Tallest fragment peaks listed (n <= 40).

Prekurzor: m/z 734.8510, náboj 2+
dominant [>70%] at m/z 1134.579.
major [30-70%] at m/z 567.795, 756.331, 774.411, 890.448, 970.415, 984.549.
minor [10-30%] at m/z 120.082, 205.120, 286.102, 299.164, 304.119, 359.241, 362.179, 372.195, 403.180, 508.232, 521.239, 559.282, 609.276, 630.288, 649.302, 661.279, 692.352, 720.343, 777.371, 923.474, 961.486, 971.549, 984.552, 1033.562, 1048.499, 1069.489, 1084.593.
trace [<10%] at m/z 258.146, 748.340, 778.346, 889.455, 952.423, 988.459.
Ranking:
- AAVQMEFLASSESV (strong, 90%)
Elemental formula: C63H101N15O23S
Theoretical neutral mass: 1467.6915 Da
Mass error: -2.8 ppm
Backbone bonds with an ion: 6 of 13
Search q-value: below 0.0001
Precursor neutral mass: 1467.687 Da
Identified fragments: 205.120 = y2; 508.232 = y5; 692.352 = y7; 630.288 = b6; 777.371 = b7; 890.448 = b8; 961.486 = b9; 1048.499 = b10; 403.180 = y4-H2O; 304.119 = int SSE; 120.082 = Imm-F

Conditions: Digestion was done with trypsin.